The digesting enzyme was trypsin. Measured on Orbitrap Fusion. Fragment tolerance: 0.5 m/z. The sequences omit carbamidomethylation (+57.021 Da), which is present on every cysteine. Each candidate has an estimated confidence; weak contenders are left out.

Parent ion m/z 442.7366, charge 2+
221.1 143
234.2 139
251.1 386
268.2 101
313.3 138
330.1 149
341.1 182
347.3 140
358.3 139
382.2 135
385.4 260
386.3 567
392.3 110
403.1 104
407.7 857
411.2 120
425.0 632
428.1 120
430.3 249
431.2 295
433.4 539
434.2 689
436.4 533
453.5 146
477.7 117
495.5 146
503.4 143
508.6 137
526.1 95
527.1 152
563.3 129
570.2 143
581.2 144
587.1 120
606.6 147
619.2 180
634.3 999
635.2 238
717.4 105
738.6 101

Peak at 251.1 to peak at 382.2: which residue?
Between the peaks lies a gap of 131.1, matching methionine (M), for which the residue mass is 131.0.

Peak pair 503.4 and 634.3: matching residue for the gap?
The residue matching the gap of 130.9 is methionine (M), residue mass 131.0.

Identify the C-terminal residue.
K = lysine.

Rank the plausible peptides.
LHMAVADK [very strong]

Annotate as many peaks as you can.
mz,ion
251.1,b2
382.2,b3
386.3,y7++
434.2,parent-H2O++
503.4,y5
634.3,y6
635.2,y6 isotope
738.6,b7

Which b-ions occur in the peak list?
b2, b3 and b7.